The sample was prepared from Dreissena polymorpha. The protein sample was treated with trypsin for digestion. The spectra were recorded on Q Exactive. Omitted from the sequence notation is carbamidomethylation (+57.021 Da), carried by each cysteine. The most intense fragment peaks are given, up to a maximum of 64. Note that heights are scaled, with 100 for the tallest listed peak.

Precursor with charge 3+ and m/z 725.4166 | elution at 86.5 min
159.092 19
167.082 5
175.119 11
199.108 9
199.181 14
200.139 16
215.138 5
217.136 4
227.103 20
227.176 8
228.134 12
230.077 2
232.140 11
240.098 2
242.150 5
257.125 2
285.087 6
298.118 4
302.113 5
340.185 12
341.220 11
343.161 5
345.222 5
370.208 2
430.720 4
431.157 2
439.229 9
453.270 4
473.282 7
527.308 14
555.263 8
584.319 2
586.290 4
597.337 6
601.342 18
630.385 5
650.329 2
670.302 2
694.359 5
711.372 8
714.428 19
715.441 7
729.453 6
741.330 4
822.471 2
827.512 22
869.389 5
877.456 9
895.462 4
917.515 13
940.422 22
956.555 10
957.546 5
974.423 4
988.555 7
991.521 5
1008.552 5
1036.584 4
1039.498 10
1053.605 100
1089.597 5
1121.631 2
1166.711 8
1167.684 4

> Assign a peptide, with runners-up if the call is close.
NLLQQNPSLLPELLQQIGR
Confidence: 0.99

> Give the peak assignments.
175.119: y1, 232.140: y2, 345.222: y3, 473.282: y4, 601.342: y5, 714.428: y6, 827.512: y7, 956.555: y8, 1053.605: y9, 527.308: y9^2, 917.515: y16^2, 228.134: b2, 341.220: b3, 597.337: b5, 711.372: b6, 895.462: b8, 1008.552: b9, 1121.631: b10, 584.319: y5-17, 1036.584: y9-17, 694.359: b6-17, 877.456: b8-18, 991.521: b9-17, 200.139: a2, 199.108: int(PE-28), 199.181: int(LL-28), 227.103: int(PE), 227.176: int(LL), 242.150: int(LQ), 257.125: int(QQ), 340.185: int(LPE), 370.208: int(LQQ), 453.270: int(LLPE)

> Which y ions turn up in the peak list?
y1, y2, y3, y4, y5, y6, y7, y8, y9 and y16.